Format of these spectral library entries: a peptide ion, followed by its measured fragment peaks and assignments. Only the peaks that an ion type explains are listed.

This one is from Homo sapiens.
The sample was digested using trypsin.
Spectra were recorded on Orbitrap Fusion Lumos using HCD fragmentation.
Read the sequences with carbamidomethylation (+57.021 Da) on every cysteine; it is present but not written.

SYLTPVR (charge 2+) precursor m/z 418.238
136.076|214 (immonium Y)
158.093|48 (y1-NH3+)
175.119|329 (y1+)
187.144|63 (int. LT-CO)
197.129|50 (int. PV)
215.139|48 (int. LT)
223.108|999 (a2+)
251.103|203 (b2+)
354.215|108 (y3-NH3+)
371.241|236 (y3+)
472.289|291 (y4+)
567.363|118 (y5-H2O+)
585.373|609 (y5+)
Est. probability: 0.99

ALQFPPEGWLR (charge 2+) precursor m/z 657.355
120.081|309 (immonium F)
157.133|169 (a2+)
175.119|120 (y1+)
185.128|169 (b2+)
227.103|94 (int. PE)
242.149|151 (int. LQ)
288.204|83 (y2+)
313.187|356 (b3+)
427.730|255 (y7++)
757.400|167 (y6+)
854.454|999 (y7+)
1001.519|350 (y8+)
1129.575|61 (y9+)
Est. probability: 0.99